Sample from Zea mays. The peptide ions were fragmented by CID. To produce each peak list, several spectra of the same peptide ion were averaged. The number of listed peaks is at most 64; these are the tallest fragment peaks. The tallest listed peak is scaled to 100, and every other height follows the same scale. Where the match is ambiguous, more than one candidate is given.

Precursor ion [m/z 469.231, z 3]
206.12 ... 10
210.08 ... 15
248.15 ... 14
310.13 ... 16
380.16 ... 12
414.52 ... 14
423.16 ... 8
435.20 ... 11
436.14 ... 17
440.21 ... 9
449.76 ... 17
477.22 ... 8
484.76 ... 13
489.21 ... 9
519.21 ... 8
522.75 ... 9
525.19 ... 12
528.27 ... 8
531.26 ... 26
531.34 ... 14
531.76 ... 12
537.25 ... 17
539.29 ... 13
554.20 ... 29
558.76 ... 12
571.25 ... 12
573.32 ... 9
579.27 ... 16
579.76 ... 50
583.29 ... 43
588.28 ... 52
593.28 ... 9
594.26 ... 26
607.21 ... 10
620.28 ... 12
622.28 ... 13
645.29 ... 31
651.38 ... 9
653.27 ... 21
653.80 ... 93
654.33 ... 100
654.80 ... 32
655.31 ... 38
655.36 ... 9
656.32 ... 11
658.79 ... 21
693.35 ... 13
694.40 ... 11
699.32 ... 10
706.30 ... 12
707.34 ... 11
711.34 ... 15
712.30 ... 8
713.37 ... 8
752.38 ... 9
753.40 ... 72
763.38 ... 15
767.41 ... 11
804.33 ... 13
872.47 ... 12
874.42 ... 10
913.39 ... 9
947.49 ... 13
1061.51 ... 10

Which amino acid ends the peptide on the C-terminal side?
Arginine [R].

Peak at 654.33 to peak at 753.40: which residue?
Gap of 99.07 observed, consistent with residue mass 99.07 for valine (V).

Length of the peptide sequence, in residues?
The peptide is 13 residues long.

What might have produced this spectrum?
VMNNGHVAGFFGR
ID confidence: 0.99

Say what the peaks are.
522.75  y10-NH3 2+
531.26  y10 2+
531.76  y10 2+ M+1
579.76  y11-NH3 2+
583.29  y5
588.28  y11 2+
645.29  y12-NH3 2+
653.27  b6
653.80  y12 2+
654.33  y6
753.40  y7
1061.51  y10

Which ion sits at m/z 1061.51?
m/z 1061.51 is identified as y10, representing the last 10 residues (NGHVAGFFGR), charge 1+.

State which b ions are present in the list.
b6.